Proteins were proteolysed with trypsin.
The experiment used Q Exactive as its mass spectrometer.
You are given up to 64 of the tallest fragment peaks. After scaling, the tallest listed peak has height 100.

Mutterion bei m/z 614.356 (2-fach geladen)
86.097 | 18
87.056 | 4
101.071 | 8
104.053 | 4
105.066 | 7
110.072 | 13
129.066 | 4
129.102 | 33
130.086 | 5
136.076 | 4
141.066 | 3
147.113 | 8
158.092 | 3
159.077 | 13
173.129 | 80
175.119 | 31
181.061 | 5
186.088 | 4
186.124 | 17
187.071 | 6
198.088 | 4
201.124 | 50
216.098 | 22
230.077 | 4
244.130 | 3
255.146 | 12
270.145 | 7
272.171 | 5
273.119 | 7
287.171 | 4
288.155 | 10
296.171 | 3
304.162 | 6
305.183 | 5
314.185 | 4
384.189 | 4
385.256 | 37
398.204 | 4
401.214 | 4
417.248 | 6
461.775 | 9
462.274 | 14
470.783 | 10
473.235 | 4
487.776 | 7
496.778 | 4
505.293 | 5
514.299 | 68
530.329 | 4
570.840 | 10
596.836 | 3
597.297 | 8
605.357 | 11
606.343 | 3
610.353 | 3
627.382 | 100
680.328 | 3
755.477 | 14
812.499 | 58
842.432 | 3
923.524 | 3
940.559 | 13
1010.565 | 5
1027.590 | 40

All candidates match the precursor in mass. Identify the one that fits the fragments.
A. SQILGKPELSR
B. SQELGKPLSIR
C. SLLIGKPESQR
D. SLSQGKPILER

D, which is SLSQGKPILER. Tally of matched b and y ions: 4 for A, 3 for B, 6 for C and 15 for D.

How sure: 0.99
Ions assigned:
175.12: y1
304.16: y2
417.25: y3
530.33: y4
627.38: y5
755.48: y6
812.50: y7
940.56: y8
470.78: y8++
1027.59: y9
514.30: y9++
570.84: y10++
201.12: b2
288.16: b3
473.24: b5
158.09: y1-NH3
610.35: y5-NH3
923.52: y8-NH3
461.78: y8-H2O++
462.27: y8-NH3++
1010.57: y9-NH3
505.29: y9-H2O++
270.15: b3-H2O
398.20: b4-H2O
173.13: a2
605.36: p-H2O++
186.09: QG internal
186.12: GK internal
198.09: SQ-H2O internal
216.10: SQ internal
273.12: SQG internal
314.19: QGK internal
401.21: SQGK internal
86.10: L/I immonium
101.07: Q immonium